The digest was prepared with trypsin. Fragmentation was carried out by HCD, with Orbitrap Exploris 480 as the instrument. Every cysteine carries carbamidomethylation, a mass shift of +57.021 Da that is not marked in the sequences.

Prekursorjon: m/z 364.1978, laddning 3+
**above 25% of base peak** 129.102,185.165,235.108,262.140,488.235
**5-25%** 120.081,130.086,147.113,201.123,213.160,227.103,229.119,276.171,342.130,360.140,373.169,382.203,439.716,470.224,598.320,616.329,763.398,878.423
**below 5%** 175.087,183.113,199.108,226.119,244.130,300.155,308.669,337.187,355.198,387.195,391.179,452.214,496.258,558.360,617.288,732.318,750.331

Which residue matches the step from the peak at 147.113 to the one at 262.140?
The spacing comes out at 115.027. That corresponds to aspartate (D), residue mass 115.027.

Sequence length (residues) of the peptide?
Length: 9 residues.

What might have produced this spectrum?
VIDFKPEDK
How sure: 99%

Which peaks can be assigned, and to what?
120.081 = F immonium | 129.102 = y1-H2O+ | 130.086 = y1-NH3+ | 147.113 = y1+ | 185.165 = a2+ | 199.108 = int PE-CO | 201.123 = int ID-CO | 213.160 = b2+ | 227.103 = int PE | 229.119 = int ID | 244.130 = y2-H2O+ | 262.140 = y2+ | 276.171 = int FK | 300.155 = y5-NH3++ | 308.669 = y5++ | 337.187 = int KPE-H2O | 342.130 = int PED | 355.198 = int KPE | 373.169 = y3-H2O+ | 382.203 = y6++ | 391.179 = y3+ | 439.716 = y7++ | 470.224 = y4-H2O+ | 488.235 = y4+ | 496.258 = y8++ | 598.320 = y5-H2O+ | 616.329 = y5+ | 763.398 = y6+ | 878.423 = y7+

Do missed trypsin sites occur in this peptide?
No missed cleavages.

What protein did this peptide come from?
4-hydroxy-3-methylbut-2-enyl diphosphate reductase (ispH, A0A857DK34), residues 623 to 631.

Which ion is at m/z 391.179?
The peak at m/z 391.179 is assigned to y3+, which represents the last 3 residues (EDK), charge 1+.